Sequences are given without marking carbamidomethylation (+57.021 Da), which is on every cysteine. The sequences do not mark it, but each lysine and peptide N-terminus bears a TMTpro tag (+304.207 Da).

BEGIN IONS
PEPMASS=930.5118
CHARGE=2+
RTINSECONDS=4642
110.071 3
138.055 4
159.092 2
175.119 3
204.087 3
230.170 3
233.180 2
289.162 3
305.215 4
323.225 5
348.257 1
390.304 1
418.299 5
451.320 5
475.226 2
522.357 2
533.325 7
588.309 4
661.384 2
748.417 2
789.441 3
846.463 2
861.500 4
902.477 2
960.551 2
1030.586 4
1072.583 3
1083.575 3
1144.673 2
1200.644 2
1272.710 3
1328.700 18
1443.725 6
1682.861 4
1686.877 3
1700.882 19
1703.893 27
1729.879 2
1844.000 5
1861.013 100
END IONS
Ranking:
1) LDGAQGLALEIGENR, 0.90
Modifications: only the fixed ones
Chemical formula: C73[13C]7H135N21[15N]2O27
Calculated mass: 1859.0073 Da
Error: +0.9 ppm
Cleavages seen: 10 of 14
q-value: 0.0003
Fragment annotation:
175.119 y1 +R
289.162 y2 +N
475.226 y4 +GE
588.309 y5 +I
418.299 b1 +L
533.325 b2 +D
661.384 b4 +GA
789.441 b5 +Q
846.463 b6 +G
1030.586 b8 +LA
1272.710 b10 +LE
390.304 a1
305.215 intact tag

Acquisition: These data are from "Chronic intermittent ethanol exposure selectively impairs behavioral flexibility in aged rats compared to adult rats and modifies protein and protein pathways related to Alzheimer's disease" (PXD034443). The biological material was derived from Rattus norvegicus. Recorded for this sample: material: hippocampus; time: aged (70 weeks old at start); tmt mix: ethanol gavage and water gavage rats; fraction: 21. The peptides result from digestion with trypsin. Analysis was carried out on Q Exactive HF.